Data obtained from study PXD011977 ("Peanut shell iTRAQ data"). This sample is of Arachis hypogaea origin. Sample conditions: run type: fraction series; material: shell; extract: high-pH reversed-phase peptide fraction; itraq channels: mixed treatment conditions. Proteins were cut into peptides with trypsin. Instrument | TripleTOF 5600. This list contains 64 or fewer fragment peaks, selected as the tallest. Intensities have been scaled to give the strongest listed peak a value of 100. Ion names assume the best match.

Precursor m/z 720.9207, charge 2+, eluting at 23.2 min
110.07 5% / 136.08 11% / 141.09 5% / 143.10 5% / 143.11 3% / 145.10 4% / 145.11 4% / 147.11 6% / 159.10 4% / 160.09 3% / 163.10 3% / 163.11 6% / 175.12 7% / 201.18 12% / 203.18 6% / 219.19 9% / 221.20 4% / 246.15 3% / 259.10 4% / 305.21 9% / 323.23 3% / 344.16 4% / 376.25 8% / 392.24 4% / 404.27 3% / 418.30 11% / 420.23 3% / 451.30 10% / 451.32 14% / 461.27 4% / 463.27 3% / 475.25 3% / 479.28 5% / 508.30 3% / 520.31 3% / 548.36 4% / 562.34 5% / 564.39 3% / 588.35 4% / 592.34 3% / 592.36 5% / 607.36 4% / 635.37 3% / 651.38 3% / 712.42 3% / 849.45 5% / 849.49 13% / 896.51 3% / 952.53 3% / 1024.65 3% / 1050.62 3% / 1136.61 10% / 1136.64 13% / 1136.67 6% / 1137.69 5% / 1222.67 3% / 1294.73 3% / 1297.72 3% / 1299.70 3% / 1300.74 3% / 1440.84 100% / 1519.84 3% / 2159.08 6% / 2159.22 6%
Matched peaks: imm. Y = 136.08, y1 = 175.12, tag ion = 305.21, b1 = 392.24, b2-18 = 461.27, b2 = 479.28, b3 = 592.36, y5 = 651.38, precursor-17^2 = 712.42, y7 = 849.49, precursor = 1440.84
Peptide matches:
#1 [+304.2054]-SSIPTYLISR (confidence 90%)
Formula: C58[13C]7H109N16[15N]O19 | Monoisotopic mass: 1439.8291 Da | Mass error: -1.6 ppm | Bonds covered: 5 of 9 | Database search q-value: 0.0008 | Observed mass: 1439.827 Da | Stretches of unproven order: P4-T5, Y6-S9